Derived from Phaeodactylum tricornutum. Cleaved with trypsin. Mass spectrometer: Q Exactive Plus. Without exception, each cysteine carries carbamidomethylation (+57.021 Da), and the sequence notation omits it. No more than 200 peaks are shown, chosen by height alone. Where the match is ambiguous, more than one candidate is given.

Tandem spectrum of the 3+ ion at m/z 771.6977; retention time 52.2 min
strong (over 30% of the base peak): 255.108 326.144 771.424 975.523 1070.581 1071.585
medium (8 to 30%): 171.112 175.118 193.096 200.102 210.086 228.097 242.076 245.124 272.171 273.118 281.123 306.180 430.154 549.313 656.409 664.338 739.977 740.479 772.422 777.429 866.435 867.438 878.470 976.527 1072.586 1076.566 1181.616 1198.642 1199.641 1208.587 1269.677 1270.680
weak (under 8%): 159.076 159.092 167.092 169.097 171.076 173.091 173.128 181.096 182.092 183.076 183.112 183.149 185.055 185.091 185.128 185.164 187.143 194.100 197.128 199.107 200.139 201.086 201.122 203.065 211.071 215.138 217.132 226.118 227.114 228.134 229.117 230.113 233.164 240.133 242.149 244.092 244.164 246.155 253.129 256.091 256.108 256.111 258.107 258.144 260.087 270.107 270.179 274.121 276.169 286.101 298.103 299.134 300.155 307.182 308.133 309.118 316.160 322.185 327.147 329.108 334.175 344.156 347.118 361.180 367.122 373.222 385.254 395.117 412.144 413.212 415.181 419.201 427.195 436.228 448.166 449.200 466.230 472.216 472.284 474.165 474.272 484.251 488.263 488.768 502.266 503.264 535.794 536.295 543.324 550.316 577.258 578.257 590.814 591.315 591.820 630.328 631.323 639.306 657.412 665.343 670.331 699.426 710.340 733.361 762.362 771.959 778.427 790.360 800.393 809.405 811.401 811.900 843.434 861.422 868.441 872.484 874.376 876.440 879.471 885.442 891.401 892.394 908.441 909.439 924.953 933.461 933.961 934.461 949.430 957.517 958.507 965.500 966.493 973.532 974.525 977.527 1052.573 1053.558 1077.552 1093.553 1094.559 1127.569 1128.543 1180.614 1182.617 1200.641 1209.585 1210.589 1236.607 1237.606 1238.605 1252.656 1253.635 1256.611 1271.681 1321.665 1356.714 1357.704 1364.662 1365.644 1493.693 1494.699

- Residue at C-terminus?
  Arginine, R.

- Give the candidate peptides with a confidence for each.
  - GSDSTPFKEQCTPTLDINFR (99%)

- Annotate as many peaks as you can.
  175.118 → y(1)
242.076 → b(3)-H2O
260.087 → b(3)
300.155 → internal TPT
322.185 → y(2)
329.108 → b(4)-H2O
347.118 → b(4)
373.222 → internal PFK
419.201 → y(3)-NH3
430.154 → b(5)-H2O
436.228 → y(3)
448.166 → b(5)
474.272 → internal TPFK
488.263 → y(8)²⁺
488.768 → y(8)²⁺ 13C
502.266 → internal PFKE
549.313 → y(4)
550.316 → y(4) 13C
664.338 → y(5)
665.343 → y(5) 13C
777.429 → y(6)
778.427 → y(6) 13C
811.401 → y(13)²⁺
811.900 → y(13)²⁺ 13C
874.376 → b(16)-NH3²⁺
878.470 → y(7)
879.471 → y(7) 13C
924.953 → y(15)-NH3²⁺
933.461 → y(15)²⁺
933.961 → y(15)²⁺ 13C
934.461 → y(15)²⁺ 13C2
949.430 → b(9)
957.517 → y(8)-H2O
958.507 → y(8)-NH3
975.523 → y(8)
976.527 → y(8) 13C
977.527 → y(8) 13C2
1076.566 → y(9)
1128.543 → y(19)²⁺
1236.607 → y(10)
1237.606 → y(10) 13C
1238.605 → y(10) 13C2
1364.662 → y(11)
1493.693 → y(12)
1494.699 → y(12) 13C

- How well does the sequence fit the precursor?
  m/z calculated: 771.6987. Resulting error: -1.3 ppm.